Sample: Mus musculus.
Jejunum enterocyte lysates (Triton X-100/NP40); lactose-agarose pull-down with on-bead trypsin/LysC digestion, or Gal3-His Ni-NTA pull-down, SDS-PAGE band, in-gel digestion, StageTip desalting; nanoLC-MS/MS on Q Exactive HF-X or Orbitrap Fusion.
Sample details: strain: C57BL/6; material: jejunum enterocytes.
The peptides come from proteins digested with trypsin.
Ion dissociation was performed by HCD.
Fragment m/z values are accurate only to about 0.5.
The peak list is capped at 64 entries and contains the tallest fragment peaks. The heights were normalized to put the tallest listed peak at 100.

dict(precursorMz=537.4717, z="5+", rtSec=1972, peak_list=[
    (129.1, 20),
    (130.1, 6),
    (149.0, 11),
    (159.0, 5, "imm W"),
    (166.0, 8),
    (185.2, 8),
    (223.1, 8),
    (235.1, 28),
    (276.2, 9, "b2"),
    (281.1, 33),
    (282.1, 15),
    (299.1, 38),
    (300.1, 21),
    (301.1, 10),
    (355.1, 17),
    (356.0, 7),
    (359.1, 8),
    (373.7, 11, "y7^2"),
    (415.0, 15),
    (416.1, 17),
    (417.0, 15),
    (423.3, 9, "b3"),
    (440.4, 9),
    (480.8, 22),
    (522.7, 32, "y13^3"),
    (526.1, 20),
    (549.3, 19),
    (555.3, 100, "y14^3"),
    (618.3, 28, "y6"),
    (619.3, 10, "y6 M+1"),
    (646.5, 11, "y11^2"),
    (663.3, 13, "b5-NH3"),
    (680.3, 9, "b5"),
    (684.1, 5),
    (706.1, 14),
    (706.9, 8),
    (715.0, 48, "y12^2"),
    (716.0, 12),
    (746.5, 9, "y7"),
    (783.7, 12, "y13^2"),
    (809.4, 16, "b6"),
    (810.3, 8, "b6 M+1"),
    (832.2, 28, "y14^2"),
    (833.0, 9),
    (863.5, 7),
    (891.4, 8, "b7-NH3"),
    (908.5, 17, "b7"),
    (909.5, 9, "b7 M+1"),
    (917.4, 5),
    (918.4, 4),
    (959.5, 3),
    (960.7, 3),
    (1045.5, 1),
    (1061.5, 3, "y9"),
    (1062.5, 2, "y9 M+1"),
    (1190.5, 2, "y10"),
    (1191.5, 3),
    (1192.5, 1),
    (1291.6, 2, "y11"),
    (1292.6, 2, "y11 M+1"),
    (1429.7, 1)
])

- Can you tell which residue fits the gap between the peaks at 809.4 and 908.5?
  Measured gap 99.1 versus residue mass 99.1: a match to valine (V).

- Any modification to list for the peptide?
  No, nothing to report.

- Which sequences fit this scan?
  KFFQEEVIPHHTEWEKAGEVSR
How sure: almost certain
Also possible: none in contention

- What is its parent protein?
  Long-chain specific acyl-CoA dehydrogenase, mitochondrial (Acadl, P51174), residues 66 to 87.

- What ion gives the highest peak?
  You are looking at y14^3 at m/z 555.3, which corresponds to the last 14 residues (PHHTEWEKAGEVSR), charge 3+.

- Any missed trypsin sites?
  2 left uncut: after K1 and K16.